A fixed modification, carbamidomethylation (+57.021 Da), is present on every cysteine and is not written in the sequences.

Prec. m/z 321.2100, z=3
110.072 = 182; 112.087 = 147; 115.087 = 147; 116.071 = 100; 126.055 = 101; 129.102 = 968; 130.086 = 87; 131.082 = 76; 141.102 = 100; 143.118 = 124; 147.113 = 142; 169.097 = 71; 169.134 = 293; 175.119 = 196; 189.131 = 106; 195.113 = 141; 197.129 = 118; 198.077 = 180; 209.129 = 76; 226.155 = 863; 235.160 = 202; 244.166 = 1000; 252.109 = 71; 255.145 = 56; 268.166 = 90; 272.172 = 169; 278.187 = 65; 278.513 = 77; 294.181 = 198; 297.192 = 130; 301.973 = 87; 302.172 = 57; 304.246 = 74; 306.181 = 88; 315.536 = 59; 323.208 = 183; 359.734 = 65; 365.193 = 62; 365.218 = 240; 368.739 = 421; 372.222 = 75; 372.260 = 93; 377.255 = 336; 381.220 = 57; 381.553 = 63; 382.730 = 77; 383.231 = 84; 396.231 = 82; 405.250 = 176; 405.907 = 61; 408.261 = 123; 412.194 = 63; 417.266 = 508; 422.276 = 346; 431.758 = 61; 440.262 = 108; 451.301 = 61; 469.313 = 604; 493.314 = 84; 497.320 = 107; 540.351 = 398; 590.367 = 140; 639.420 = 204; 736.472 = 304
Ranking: {"KPPVAPKPK": "good"}
Mods: none; Chemical formula: C46H80N12O10; Calculated monoisotopic mass: 960.6120 Da; Error: -4.0 ppm; Intensity explained: 73%; Bonds covered: 8 of 8; Species: Homo sapiens
What each peak is: y2 244.166; y1-H2O 129.102; b2 226.155; y4 469.313; y8++ 417.266; y7++ 368.739; y5 540.351; b4 422.276; y7 736.472; PV-CO internal 169.134; PPVA internal 365.218; y6 639.420; y4++ 235.160; PPV internal 294.181; b3 323.208; b4-NH3 405.250; y1 147.113; PP internal 195.113; b6 590.367; APK internal 297.192; b8++ 408.261; PV internal 197.129; AP-CO internal 141.102; y3 372.260; PVA internal 268.166; b3-NH3 306.181; y1-NH3 130.086; b5 493.314; y8+++ 278.513; b2-NH3 209.129; AP internal 169.097; b7++ 359.734; y4-H2O 451.301; parent-NH3+++ 315.536

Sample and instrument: Species sampled: Homo sapiens. Conditions of this sample: strain: HEK293; material: cells; fraction: 04. The protease here was trypsin. Fragmentation = HCD.